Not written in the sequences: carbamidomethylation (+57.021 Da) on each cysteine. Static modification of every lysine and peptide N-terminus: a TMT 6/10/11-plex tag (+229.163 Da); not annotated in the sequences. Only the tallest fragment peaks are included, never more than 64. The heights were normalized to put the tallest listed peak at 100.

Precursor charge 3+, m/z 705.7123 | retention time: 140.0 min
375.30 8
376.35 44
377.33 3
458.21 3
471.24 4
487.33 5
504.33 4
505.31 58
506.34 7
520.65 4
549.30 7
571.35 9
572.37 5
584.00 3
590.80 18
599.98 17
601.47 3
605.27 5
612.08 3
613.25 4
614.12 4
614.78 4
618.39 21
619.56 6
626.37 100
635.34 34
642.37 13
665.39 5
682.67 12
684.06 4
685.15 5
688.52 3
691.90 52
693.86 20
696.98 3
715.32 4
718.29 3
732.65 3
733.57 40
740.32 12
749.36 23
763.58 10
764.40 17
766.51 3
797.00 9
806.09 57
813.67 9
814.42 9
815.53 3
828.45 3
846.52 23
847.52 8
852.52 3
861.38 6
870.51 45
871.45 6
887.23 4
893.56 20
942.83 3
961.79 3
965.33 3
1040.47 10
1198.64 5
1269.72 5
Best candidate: GCAFVEFGTALDLEK, 0.99
Modifications: only the fixed ones
Mass error: +1.3 ppm
Matched intensity: 79%
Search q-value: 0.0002
From protein: Rna binding protein (PAPYR_7728, A0ABQ8UCA4)
Species: Paratrimastix pyriformis
Observed mass: 2114.115 Da
Residues the ladder does not order: G1-F4
Peak labels:
376.35 → y1
377.33 → y1+i
487.33 → y2-18
505.31 → y2
506.34 → y2+i
549.30 → b8^2
590.80 → b9-18^2
599.98 → b9^2
601.47 → y3-17
612.08 → y9^2
618.39 → y3
619.56 → y3+i
626.37 → b10-18^2
635.34 → b10^2
665.39 → b4
691.90 → b11^2
715.32 → y4-18
733.57 → y4
740.32 → b12-18^2
749.36 → b12^2
764.40 → b5
797.00 → b13-18^2
806.09 → b13^2
828.45 → y5-18
846.52 → y5
847.52 → y5+i
861.38 → b14-18^2
870.51 → b14^2
893.56 → b6
1040.47 → b7
1198.64 → b9
1269.72 → b10

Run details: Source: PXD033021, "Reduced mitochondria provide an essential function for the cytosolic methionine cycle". The specimen is from Paratrimastix pyriformis. Sample details: material: cells; tmt channels: differential centrifugation subcellular fractions (LOPIT). Enzymatic digestion was performed using trypsin. MS/MS on Orbitrap Fusion, fragmentation by CID. Fragment m/z values are accurate only to about 0.5.